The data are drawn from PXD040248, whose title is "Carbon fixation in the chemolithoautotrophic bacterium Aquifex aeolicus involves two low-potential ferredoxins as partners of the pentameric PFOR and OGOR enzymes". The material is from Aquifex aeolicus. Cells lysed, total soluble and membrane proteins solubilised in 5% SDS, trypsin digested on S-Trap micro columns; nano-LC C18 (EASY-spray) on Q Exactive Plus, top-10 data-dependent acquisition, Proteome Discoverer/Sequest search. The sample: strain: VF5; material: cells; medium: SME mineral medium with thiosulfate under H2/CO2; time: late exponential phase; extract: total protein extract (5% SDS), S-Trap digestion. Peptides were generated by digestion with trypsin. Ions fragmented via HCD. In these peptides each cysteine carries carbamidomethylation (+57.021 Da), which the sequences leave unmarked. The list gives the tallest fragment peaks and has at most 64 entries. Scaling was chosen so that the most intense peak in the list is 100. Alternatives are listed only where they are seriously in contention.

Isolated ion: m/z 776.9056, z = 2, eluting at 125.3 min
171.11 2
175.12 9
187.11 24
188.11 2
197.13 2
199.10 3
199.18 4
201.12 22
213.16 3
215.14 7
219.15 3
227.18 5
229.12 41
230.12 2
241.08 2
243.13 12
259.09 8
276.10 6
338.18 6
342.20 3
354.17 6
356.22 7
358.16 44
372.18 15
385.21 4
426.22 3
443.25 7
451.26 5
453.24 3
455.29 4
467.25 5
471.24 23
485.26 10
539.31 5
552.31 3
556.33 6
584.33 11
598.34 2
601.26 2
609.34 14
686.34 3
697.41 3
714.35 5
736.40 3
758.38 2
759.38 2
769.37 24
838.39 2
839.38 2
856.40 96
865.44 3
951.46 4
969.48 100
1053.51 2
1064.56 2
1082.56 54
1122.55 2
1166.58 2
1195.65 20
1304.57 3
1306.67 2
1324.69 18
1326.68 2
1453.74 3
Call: VEELLLSCGTLYR, probability 99%
Modifications: only the fixed ones; Elemental formula: C68H113N17O22S; Monoisotopic mass: 1551.7967 Da; Share of listed intensity explained: 83%; Bond coverage: 11 of 12; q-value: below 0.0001; Source protein: Pyrroline-5-carboxylate reductase (proC, O66553); Position in protein: 146-158; Species: Aquifex aeolicus; Order not shown by the fragments: L11-Y12
Assignments:
175.12  y1
451.26  y3
552.31  y4
609.34  y5
769.37  y6
856.40  y7
969.48  y8
1082.56  y9
1195.65  y10
1324.69  y11
1453.74  y12
229.12  b2
358.16  b3
471.24  b4
584.33  b5
697.41  b6
838.39  y7-18
951.46  y8-18
1064.56  y9-18
453.24  b4-18
201.12  a2
443.25  a4
556.33  a5
199.18  LL-28 internal
215.14  TL internal
227.18  LL internal
243.13  EL internal
259.09  EE internal
354.17  EEL-18 internal
356.22  ELL internal
372.18  EEL internal
485.26  EELL internal